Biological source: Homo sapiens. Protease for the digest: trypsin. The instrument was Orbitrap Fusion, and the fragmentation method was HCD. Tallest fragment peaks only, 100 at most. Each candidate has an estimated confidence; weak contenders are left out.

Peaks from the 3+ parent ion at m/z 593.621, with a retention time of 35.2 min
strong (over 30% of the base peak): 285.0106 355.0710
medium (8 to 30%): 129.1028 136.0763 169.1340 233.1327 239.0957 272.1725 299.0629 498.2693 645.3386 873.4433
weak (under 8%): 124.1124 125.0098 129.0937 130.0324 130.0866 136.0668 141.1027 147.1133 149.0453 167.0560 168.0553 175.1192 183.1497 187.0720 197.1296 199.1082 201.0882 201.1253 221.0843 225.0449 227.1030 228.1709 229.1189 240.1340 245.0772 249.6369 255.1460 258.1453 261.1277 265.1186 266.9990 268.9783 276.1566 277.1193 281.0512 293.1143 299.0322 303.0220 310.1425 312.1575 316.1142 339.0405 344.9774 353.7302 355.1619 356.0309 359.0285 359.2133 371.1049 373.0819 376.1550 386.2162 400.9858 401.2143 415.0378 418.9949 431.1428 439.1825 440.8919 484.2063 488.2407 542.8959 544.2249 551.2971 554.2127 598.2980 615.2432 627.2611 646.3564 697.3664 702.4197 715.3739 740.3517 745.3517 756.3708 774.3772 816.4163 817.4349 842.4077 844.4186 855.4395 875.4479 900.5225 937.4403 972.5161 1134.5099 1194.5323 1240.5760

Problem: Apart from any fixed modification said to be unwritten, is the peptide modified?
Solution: No modifications to list.

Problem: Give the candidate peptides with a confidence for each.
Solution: VKMPEQEYEFPEPR
Conf.: firm
Close rivals: none found

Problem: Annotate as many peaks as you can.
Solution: 272.1725 = y2, 498.2693 = y4, 136.0763 = imm. Y, 645.3386 = y5, 774.3772 = y6, 175.1192 = y1, 937.4403 = y7, 255.1460 = y2-NH3, 842.4077 = b7, 228.1709 = b2, 401.2143 = y3, 359.2133 = b3, 756.3708 = y6-H2O, 249.6369 = y4^2, 1134.5099 = b9, 1194.5323 = y9

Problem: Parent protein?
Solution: Anthrax toxin receptor 1 (ANTXR1, Q9H6X2), residues 418 to 431.

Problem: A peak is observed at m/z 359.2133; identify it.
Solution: Assignment for m/z 359.2133: b3, i.e. the first 3 residues (VKM), charge 1+.